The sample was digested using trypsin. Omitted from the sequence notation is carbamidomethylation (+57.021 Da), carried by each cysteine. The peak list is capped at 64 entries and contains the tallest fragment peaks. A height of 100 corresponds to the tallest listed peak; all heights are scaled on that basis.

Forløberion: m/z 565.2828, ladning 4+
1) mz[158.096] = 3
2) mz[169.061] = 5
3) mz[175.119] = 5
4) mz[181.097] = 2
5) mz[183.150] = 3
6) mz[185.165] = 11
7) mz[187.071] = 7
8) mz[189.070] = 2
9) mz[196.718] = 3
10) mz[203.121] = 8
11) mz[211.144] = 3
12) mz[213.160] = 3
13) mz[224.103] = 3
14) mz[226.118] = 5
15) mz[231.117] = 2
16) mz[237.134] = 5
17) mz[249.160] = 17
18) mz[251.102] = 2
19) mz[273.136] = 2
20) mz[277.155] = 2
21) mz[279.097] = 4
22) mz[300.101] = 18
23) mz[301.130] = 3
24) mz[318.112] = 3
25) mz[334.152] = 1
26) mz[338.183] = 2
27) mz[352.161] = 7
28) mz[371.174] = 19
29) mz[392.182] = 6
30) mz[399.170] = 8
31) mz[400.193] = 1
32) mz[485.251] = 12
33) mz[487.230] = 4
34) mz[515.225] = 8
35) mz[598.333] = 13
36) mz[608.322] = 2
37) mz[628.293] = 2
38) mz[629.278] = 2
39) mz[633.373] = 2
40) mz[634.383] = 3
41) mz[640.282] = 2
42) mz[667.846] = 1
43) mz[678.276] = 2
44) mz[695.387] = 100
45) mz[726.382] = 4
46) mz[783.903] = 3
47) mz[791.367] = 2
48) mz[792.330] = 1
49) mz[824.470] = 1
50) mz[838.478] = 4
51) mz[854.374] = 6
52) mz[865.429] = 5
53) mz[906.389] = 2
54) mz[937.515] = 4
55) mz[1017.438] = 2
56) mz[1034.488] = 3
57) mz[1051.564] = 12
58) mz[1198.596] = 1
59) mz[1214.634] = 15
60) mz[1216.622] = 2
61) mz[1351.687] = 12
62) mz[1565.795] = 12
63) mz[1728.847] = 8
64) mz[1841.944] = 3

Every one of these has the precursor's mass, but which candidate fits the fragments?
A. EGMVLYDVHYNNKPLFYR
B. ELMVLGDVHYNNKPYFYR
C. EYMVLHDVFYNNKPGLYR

Answer: A
Looking at matched b and y ions, we get 14 for A, 3 for B and 2 for C.

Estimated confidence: near certain
Annotation: 175.119 (y1 +R), 338.183 (y2 +Y), 485.251 (y3 +F), 598.333 (y4 +L), 695.387 (y5 +P), 937.515 (y7 +NK), 1051.564 (y8 +N), 1214.634 (y9 +Y), 1351.687 (y10 +H), 1565.795 (y12 +DV), 1728.847 (y13 +Y), 1841.944 (y14 +L), 187.071 (b2 +EG), 318.112 (b3 +M), 169.061 (b2-H2O), 300.101 (b3-H2O), 399.170 (b4-H2O), 183.150 (internal PL-CO), 185.165 (internal VL-CO), 189.070 (internal GM), 203.121 (internal MV-CO), 211.144 (internal PL), 213.160 (internal VL), 231.117 (internal MV), 237.134 (internal VH), 249.160 (internal LY-CO), 251.102 (internal YD-CO), 273.136 (internal HY-CO), 277.155 (internal LY), 279.097 (internal YD), 301.130 (internal HY), 352.161 (internal DVH), 392.182 (internal LYD), 515.225 (internal YDVH)